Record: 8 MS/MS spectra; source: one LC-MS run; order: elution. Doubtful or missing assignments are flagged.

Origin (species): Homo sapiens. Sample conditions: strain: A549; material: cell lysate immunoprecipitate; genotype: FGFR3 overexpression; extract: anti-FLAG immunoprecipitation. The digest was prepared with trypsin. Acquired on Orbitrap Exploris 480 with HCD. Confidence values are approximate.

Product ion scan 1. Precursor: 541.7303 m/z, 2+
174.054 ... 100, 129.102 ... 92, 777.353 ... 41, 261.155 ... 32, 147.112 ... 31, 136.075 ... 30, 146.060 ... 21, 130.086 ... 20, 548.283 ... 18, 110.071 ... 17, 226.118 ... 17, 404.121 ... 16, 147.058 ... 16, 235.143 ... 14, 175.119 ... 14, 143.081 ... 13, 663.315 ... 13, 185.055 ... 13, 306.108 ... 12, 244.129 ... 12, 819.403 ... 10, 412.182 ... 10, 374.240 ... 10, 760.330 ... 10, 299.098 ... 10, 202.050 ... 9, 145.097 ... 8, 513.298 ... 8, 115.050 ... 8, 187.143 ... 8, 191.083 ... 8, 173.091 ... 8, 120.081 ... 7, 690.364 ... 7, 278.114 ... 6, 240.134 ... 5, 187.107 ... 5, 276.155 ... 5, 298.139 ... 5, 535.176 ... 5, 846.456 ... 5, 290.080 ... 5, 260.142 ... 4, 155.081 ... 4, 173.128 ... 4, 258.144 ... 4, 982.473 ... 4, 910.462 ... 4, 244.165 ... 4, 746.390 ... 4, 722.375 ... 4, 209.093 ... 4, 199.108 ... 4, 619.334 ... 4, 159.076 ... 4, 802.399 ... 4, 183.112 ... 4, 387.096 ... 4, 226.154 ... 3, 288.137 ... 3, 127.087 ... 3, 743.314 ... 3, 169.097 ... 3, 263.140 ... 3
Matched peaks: 129.102 -> y1-H2O; 777.353 -> y6; 261.155 -> y2; 147.112 -> y1; 130.086 -> y1-NH3; 548.283 -> y4; 404.121 -> int NDC[+71.0371]; 663.315 -> y5; 306.108 -> b2; 244.129 -> y2-NH3; 374.240 -> y3; 760.330 -> y6-NH3; 278.114 -> a2; 535.176 -> b4
Potential peptides:
1) SW[+31.9898]NDC[+71.0371]LNK [40%]
Measured neutral mass: 1081.446 Da

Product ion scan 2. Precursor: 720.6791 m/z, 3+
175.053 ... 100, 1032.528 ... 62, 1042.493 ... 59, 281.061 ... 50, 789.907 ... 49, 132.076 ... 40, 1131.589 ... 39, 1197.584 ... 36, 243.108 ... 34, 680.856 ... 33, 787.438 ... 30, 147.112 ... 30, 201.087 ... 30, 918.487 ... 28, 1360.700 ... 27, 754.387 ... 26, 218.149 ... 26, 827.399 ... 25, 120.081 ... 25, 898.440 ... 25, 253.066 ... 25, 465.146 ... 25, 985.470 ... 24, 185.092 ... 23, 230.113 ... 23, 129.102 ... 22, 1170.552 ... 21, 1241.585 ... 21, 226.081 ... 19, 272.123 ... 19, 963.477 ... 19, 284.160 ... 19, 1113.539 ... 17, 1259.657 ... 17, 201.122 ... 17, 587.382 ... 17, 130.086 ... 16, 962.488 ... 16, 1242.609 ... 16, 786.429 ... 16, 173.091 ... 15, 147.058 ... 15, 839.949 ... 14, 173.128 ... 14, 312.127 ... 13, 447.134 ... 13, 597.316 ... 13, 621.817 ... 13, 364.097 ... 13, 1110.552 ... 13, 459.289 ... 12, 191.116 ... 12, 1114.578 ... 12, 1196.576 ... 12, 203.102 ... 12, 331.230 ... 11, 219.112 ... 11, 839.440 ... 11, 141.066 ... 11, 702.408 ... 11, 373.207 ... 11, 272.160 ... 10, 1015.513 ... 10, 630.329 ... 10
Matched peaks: 1032.528 -> y11; 1131.589 -> y12; 147.112 -> y1; 218.149 -> y2; 120.081 -> imm F; 230.113 -> int ASA; 129.102 -> y1-H2O; 284.160 -> int PVS; 1259.657 -> y14; 201.122 -> y2-NH3; 130.086 -> y1-NH3; 621.817 -> y14-NH3++; 1114.578 -> y12-NH3; 630.329 -> y14++
Potential peptides:
1) EGDHSFIN(deam)GAVPVSQASASSAK [25%]
2) EGDHSFINGAVPVSQASASSAK selected as M+1 [15%]
The 1 Da shift has two readings: isotope or deamidation.
Measured neutral mass: 2159.015 Da

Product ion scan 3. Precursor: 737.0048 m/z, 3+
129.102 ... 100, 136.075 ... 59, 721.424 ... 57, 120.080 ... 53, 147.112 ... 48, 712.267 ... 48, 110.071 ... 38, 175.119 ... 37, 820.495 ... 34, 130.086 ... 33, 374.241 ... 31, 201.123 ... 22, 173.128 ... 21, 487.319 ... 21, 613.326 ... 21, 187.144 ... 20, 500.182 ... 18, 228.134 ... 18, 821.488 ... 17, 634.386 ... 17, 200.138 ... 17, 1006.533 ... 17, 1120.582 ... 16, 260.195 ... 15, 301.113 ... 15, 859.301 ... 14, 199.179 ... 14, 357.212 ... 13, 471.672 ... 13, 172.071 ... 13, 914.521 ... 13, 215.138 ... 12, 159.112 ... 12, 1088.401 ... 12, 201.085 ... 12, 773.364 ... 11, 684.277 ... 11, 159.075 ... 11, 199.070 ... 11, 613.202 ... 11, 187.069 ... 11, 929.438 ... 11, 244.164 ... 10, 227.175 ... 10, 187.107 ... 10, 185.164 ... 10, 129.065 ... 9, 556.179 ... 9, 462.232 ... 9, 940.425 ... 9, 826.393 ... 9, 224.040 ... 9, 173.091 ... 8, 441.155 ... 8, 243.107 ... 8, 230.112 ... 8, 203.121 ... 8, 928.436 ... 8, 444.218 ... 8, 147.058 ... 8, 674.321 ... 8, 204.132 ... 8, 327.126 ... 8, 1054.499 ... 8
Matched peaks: 129.102 -> y1-H2O; 721.424 -> y6; 120.080 -> imm F; 147.112 -> y1; 712.267 -> b6; 110.071 -> imm H; 820.495 -> y7; 130.086 -> y1-NH3; 374.241 -> y3; 487.319 -> y4; 500.182 -> b9-H2O++; 228.134 -> int IN; 634.386 -> y5; 200.138 -> int IN-CO; 1006.533 -> y9; 1120.582 -> y10; 260.195 -> y2; 301.113 -> int NGE; 859.301 -> b7; 357.212 -> y3-NH3; 471.672 -> b8-H2O++; 172.071 -> int NG; 159.112 -> int VS-CO; 1088.401 -> b10; 684.277 -> a6; 159.075 -> int TG; 613.202 -> b5; 187.069 -> int GE; 244.164 -> y4++; 187.107 -> int VS; 129.065 -> int GA; 556.179 -> b4; 462.232 -> int SFIN; 441.155 -> b3; 243.107 -> int GAN; 230.112 -> int TGA; 147.058 -> a1
Potential peptides:
1) C[+71.0371]EHDGVM[+15.9949]TGANGEVSFINIK selected as M+1 [90%]
Protein match: Eukaryotic translation initiation factor 3 subunit D (EIF3D, O15371)
Measured neutral mass: 2207.993 Da (M+1 peak)

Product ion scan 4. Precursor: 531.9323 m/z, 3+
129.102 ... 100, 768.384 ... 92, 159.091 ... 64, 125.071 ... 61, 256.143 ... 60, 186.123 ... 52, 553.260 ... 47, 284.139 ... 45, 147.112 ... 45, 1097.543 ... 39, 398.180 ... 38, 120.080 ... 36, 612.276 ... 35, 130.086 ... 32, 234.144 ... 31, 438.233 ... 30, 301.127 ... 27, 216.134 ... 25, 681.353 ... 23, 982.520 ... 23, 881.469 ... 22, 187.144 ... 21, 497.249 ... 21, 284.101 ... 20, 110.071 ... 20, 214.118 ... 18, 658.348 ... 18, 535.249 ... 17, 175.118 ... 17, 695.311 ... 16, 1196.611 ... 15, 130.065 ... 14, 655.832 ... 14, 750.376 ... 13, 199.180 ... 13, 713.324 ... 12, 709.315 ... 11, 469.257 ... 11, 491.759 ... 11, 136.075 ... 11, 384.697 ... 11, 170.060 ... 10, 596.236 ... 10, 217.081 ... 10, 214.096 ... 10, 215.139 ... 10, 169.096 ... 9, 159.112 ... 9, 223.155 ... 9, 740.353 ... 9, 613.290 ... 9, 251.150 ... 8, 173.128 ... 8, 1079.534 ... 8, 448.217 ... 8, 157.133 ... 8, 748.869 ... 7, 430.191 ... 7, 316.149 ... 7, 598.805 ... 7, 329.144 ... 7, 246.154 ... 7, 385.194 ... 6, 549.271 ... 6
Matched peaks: 129.102 -> y1-H2O; 768.384 -> y7; 159.091 -> imm W; 256.143 -> a2; 186.123 -> int NV-CO; 553.260 -> y5; 284.139 -> b2; 147.112 -> y1; 1097.543 -> y10; 398.180 -> b3; 120.080 -> imm F; 612.276 -> b5; 130.086 -> y1-NH3; 234.144 -> y2; 438.233 -> y4; 301.127 -> int WN; 216.134 -> y2-H2O; 681.353 -> y6; 982.520 -> y9; 881.469 -> y8; 187.144 -> int TL-CO; 497.249 -> b4; 214.118 -> int NV; 535.249 -> y5-H2O; 695.311 -> b6-H2O; 1196.611 -> y11; 655.832 -> y12++; 750.376 -> y7-H2O; 713.324 -> b6; 469.257 -> a4; 491.759 -> y9++; 384.697 -> y7++; 217.081 -> int DT; 215.139 -> int TL; 740.353 -> y13-NH3++; 1079.534 -> y10-H2O; 448.217 -> int KDGF; 748.869 -> y13++; 430.191 -> int NVDT; 316.149 -> int VDT; 598.805 -> y11++; 329.144 -> int NVD; 549.271 -> y10++
Potential peptides:
1) PWNVDTLSKDGFSK [99%]
Monoisotopic mass: 1592.7835 Da
Mass error: -5.3 ppm
Protein match: Hsp90 co-chaperone Cdc37 (CDC37, Q16543)
Measured neutral mass: 1592.775 Da
Peptide ends: one end was not made by the enzyme
Residues the ladder does not order: G11-F12

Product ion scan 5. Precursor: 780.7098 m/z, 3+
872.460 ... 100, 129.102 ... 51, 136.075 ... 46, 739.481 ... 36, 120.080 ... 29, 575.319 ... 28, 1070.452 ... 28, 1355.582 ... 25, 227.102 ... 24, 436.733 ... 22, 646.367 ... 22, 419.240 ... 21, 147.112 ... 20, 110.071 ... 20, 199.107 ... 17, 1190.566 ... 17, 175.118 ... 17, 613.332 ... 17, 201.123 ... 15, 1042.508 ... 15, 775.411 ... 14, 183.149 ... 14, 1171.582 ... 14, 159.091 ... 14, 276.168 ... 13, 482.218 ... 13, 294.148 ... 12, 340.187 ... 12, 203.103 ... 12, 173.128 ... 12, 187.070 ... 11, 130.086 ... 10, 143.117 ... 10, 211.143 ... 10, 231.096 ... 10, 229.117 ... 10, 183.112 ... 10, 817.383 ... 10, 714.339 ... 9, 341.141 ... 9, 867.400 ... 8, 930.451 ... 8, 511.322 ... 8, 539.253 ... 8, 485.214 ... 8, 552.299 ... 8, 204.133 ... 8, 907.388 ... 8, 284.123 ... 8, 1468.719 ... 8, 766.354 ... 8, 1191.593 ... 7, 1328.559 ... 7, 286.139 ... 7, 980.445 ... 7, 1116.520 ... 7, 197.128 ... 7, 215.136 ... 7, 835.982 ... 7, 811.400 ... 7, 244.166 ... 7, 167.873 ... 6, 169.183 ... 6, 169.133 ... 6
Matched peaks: 872.460 -> y7; 136.075 -> imm Y; 120.080 -> imm F; 1070.452 -> b9; 1355.582 -> b12; 436.733 -> y7++; 646.367 -> y5; 419.240 -> y3; 110.071 -> imm H; 175.118 -> y1; 775.411 -> y6; 340.187 -> int LPE; 485.214 -> b4; 907.388 -> b8; 286.139 -> int VEG
Potential peptides:
1) FEAHPN(-nh3)DLYVEGLPENIPFR [35%]
Measured neutral mass: 2339.108 Da

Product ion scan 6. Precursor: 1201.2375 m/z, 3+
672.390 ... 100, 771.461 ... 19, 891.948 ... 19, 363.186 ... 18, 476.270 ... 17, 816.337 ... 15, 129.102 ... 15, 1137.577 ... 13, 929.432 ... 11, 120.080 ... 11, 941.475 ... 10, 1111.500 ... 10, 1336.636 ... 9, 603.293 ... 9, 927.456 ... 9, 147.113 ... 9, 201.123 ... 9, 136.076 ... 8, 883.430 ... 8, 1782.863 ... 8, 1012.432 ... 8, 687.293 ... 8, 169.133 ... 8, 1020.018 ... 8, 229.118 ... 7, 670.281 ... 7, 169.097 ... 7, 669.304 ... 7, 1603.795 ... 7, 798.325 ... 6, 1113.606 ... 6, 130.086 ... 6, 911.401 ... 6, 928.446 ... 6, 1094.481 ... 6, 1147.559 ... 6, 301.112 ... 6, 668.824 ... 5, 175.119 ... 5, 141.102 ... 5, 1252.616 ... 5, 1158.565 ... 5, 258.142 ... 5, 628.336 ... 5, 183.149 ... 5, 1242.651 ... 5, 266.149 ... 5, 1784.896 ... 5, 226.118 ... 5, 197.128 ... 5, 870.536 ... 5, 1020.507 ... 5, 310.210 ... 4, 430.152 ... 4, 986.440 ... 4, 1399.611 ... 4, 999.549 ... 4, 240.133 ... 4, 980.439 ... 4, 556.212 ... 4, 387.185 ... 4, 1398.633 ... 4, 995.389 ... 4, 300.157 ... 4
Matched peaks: 672.390 -> y6; 771.461 -> y7; 891.948 -> y17++; 363.186 -> y3; 476.270 -> y4; 816.337 -> b8; 129.102 -> y1-H2O; 929.432 -> b9; 120.080 -> imm F; 927.456 -> y18++; 147.113 -> y1; 201.123 -> int LS; 883.430 -> y17-NH3++; 1782.863 -> y17; 687.293 -> b7; 169.133 -> int VP-CO; 229.118 -> int EV; 169.097 -> int AP; 798.325 -> b8-H2O; 1113.606 -> y10; 130.086 -> y1-NH3; 911.401 -> b9-H2O; 301.112 -> b3; 141.102 -> int AP-CO; 258.142 -> y2-H2O; 1242.651 -> y11; 226.118 -> int GAP; 197.128 -> int VP; 870.536 -> y8; 1020.507 -> y20-H2O++; 310.210 -> int PVL; 430.152 -> b4; 986.440 -> b10; 1399.611 -> b14-NH3; 240.133 -> int APA; 387.185 -> int ESGL; 1398.633 -> b14-H2O; 300.157 -> int GLE
Potential peptides:
1) N(deam)GQESGLEIGTDTIQFGAPASNGNENEVVPVLSEK [85%]
Monoisotopic mass: 3600.7067 Da
Mass error: -4.5 ppm
Protein match: Protein PRRC2C (PRRC2C, Q9Y520)
Measured neutral mass: 3600.691 Da
Residues the ladder does not order: N1-Q3, S5-L7, T11-G17, P19-N24, N26-E27, P30-V31, S33-E34

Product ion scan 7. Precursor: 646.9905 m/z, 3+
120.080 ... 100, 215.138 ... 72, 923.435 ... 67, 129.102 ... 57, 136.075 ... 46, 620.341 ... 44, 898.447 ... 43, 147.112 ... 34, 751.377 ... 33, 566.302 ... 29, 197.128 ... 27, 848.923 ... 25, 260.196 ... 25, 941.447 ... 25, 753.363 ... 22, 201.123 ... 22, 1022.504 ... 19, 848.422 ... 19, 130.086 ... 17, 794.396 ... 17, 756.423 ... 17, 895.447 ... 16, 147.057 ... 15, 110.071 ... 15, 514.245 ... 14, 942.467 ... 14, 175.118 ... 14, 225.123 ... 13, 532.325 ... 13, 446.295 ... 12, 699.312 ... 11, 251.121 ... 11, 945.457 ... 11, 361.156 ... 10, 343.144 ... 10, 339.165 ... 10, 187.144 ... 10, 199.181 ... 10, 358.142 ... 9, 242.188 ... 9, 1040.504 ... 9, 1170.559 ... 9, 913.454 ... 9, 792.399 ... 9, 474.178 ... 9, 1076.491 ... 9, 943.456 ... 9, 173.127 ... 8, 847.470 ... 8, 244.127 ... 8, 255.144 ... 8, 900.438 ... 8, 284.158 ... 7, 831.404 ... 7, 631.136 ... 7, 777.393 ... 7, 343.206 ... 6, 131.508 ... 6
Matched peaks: 120.080 -> imm F; 215.138 -> a2; 923.435 -> b8-H2O; 129.102 -> y1-H2O; 620.341 -> y5; 898.447 -> y7; 147.112 -> y1; 751.377 -> y6; 566.302 -> b5-H2O; 848.923 -> y14++ M+1; 260.196 -> y2; 941.447 -> b8; 1022.504 -> b9-H2O; 848.422 -> y14++; 130.086 -> y1-NH3; 794.396 -> b7-H2O; 514.245 -> int RPME; 225.123 -> b2-H2O; 446.295 -> y4; 339.165 -> b3-H2O; 358.142 -> int PME; 242.188 -> y2-H2O; 1040.504 -> b9; 1170.559 -> b10-NH3; 913.454 -> a8
Potential peptides:
1) ELNARPMEVFMC[+71.0371]SVLK selected as M+1 [90%]
Protein match: Small COPII coat GTPase SAR1A (SAR1A, Q9NR31)
Measured neutral mass: 1937.950 Da (M+1 peak)

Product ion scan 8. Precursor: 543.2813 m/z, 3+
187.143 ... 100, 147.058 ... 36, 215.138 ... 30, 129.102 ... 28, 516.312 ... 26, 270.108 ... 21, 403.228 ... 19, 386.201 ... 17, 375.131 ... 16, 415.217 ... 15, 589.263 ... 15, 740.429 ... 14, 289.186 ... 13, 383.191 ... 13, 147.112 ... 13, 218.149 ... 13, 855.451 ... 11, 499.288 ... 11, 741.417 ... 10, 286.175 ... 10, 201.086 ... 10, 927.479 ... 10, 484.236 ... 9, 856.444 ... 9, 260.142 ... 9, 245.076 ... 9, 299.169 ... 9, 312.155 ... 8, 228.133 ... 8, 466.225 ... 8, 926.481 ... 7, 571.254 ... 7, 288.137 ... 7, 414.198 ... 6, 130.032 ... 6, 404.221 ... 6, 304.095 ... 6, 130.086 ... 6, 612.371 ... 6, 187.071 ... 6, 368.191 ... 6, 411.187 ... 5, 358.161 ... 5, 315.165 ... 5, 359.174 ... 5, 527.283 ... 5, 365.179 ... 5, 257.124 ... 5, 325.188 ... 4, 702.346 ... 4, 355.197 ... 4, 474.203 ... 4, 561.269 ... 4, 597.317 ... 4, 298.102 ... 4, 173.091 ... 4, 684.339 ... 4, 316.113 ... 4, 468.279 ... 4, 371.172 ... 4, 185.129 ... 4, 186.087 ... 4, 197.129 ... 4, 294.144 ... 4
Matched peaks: 187.143 -> a2; 215.138 -> b2; 129.102 -> y1-H2O; 516.312 -> y5; 403.228 -> y4; 386.201 -> y4-NH3; 375.131 -> int AEC[+71.0371]; 415.217 -> b4; 589.263 -> b5; 740.429 -> y7; 289.186 -> y3; 147.112 -> y1; 218.149 -> y2; 855.451 -> y8; 499.288 -> y5-NH3; 286.175 -> b3; 201.086 -> int AE; 260.142 -> int C[+71.0371]L-CO; 299.169 -> int INA; 228.133 -> int IN; 571.254 -> b5-H2O; 288.137 -> int C[+71.0371]L; 304.095 -> int EC[+71.0371]; 130.086 -> y1-NH3; 612.371 -> y6-NH3; 187.071 -> int AD; 411.187 -> int LADE[-18.0106]; 359.174 -> int C[+71.0371]LA; 257.124 -> int NAA; 702.346 -> b6; 474.203 -> int C[+71.0371]LAD; 561.269 -> a5; 298.102 -> int ADE[-18.0106]; 173.091 -> int AE-CO; 684.339 -> b6-H2O; 185.129 -> int IA; 186.087 -> int NA; 197.129 -> b2-H2O
Potential peptides:
1) TIAEC[+71.0371]LADE[-18.0106]LINAAK [30%]
2) TIAEC[+71.0371]LAD[-18.0106]ELINAAK [10%]
These differ only in where the modification sits.
Measured neutral mass: 1626.822 Da